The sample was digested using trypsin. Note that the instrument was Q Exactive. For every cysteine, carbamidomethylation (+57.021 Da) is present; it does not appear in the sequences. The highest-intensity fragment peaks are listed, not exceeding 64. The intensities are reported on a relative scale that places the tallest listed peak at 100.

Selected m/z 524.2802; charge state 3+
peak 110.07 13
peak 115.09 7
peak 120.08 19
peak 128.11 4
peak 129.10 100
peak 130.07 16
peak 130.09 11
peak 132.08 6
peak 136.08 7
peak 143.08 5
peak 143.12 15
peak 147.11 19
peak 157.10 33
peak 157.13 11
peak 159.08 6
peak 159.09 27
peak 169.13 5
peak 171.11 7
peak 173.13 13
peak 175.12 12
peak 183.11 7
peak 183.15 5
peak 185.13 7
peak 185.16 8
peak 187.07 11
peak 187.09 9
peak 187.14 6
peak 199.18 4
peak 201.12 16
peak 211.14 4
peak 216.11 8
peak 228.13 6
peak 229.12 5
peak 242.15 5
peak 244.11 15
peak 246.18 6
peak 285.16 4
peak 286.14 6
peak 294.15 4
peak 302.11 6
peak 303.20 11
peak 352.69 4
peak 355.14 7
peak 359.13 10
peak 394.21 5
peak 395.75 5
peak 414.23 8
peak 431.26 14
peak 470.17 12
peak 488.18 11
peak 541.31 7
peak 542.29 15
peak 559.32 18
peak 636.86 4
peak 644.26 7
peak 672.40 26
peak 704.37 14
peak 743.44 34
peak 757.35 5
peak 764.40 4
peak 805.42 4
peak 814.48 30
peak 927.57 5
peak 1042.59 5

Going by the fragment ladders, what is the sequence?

Converting the precursor at m/z 524.2802 (3+) to neutral mass gives 1569.819 Da.

For the y series, read from the C-terminus and start from water plus a proton (19.018):
y1 147.11: +128.09 = K
y2 246.18: +99.07 = V
y3 303.20: +57.02 = G
y4 431.26: +128.06 = Q
y5 559.32: +128.06 = Q
y6 672.40: +113.08 = L/I
y7 743.44: +71.04 = A
y8 814.48: +71.04 = A
y9 927.57: +113.09 = L/I
y10 1042.59: +115.02 = D
Last y ion to MH+: 528.24 = a stretch of undetermined residues

b ions read from the N-terminal end; the starting point is a proton (1.007):
b ion 157.10: +156.09 = a gap that fits R, or G + V (order open)
b ion 286.14: +129.04 = E
b ion 644.26: +358.12 = a stretch of undetermined residues
b ion 757.35: +113.09 = L/I

Joining the ladders at b 286.14 and y 1042.59: 243.10 = a gap that fits D + K, or D + Q, or E + N, or G + W (order open)

These singly charged ions give only part of the sequence: <156.09>E<243.10>DLAALQQGVK. I and L are not distinguished.

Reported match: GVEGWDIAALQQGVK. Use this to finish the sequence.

156.09: GV, 156.090 by calculation
243.10: GW, 243.101 by calculation
Calculated mass 1569.815 Da; observed 1569.819 Da.

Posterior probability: 99%
What each peak is: a2 = 129.10, y7 = 743.44, b2 = 157.10, y8 = 814.48, immonium W = 159.09, y6 = 672.40, y1 = 147.11, y5 = 559.32, int(VE-CO) = 201.12, int(GW) = 244.11, y5-NH3 = 542.29, y4 = 431.26, int(EG) = 187.07, y3 = 303.20, int(EGWD) = 488.18, y1-NH3 = 130.09, int(IA-CO) = 157.13, int(GWD) = 359.13, y4-NH3 = 414.23, int(GW-CO) = 216.11, b6 = 644.26, int(IA) = 185.13, int(AA-CO) = 115.09, int(WD) = 302.11, int(EG-CO) = 159.08, b3 = 286.14, y2 = 246.18, int(VE) = 229.12, y10 = 1042.59, int(LQ) = 242.15, int(AA) = 143.08, b7 = 757.35, y9 = 927.57, int(QGV) = 285.16